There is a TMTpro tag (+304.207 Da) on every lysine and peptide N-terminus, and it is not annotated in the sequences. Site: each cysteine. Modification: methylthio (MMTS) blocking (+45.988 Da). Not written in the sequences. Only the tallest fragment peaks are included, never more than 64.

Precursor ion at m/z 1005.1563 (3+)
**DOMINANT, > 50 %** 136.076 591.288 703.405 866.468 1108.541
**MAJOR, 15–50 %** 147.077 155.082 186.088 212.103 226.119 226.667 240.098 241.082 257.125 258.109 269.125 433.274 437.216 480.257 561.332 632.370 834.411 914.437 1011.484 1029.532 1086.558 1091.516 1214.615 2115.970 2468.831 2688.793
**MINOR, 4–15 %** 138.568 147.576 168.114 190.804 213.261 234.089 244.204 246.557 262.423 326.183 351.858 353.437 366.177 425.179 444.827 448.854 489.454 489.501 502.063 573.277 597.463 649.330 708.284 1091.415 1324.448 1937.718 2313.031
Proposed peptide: QQAAYYGQTPGPGGPQPPPTQQGQQQ (90%)
Mods: only the fixed ones
Calculated mass: 3012.4651 Da
Backbone bonds with an ion: 12 of 25
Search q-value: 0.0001
Source protein: Far upstream element-binding protein 2 (KHSRP, Q92945)
Protein positions: 684-709
Species: Homo sapiens
Order not fixed by the main ion series: T9-Q16, P19-Q25
Fragment annotation: 147.077 [y1], 914.437 [y8], 1011.484 [y9], 1108.541 [y10], 433.274 [b1], 561.332 [b2], 632.370 [b3], 703.405 [b4], 866.468 [b5], 1029.532 [b6], 1086.558 [b7], 1214.615 [b8], 257.125 [y2-H2O], 258.109 [y2-NH3], 1091.516 [y10-NH3], 155.082 [PG internal], 186.088 [GQ internal], 212.103 [GPG internal], 226.119 [PQ internal], 269.125 [GPGG internal], 366.177 [PGPGG internal], 437.216 [PGGPQ internal], 649.330 [PPPTQQ internal], 136.076 [imm Y]

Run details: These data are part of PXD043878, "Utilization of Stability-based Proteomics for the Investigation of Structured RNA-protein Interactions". Species sampled: Homo sapiens. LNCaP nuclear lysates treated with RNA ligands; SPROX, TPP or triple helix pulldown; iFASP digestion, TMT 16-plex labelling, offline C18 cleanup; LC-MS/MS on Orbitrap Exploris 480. The sample: strain: LNCaP; material: nuclear lysate. Enzyme used for proteolysis: trypsin. Which instrument and fragmentation? Orbitrap Exploris 480 and HCD.